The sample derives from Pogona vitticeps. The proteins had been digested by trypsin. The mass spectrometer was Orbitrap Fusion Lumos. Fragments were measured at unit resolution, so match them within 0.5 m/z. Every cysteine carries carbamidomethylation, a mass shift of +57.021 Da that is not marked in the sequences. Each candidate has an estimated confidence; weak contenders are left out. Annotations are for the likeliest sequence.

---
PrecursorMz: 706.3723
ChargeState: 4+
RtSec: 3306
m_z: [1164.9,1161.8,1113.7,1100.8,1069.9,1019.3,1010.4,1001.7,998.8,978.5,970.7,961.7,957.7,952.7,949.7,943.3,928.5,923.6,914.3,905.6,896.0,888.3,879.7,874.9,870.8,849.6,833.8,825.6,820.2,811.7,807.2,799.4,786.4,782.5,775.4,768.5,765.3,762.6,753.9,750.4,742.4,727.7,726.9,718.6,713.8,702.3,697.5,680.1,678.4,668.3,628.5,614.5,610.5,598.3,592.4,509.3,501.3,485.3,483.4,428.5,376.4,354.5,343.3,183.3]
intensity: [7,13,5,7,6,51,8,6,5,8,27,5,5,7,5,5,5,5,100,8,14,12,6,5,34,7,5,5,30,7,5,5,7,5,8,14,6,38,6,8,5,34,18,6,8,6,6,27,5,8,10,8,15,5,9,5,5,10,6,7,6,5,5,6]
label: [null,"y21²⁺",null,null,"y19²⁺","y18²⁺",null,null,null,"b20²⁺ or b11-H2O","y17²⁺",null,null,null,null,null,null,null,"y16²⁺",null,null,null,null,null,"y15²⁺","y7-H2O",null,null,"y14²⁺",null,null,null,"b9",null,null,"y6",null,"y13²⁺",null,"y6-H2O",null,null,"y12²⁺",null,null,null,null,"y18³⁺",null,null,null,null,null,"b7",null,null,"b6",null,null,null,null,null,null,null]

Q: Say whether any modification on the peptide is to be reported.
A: No reportable modification.

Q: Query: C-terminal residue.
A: Arginine [R].

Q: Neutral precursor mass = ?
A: First m/z − 1.00728, then × 4: 2821.460 Da.

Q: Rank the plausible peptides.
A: SAPSSAPSTPLSTDAPEFLVVPKDRPR
P(correct): 0.99

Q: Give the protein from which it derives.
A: Cytoplasmic phosphatidylinositol transfer protein 1 (PITPNC1, A0A6J0SSS3), residues 273 to 299.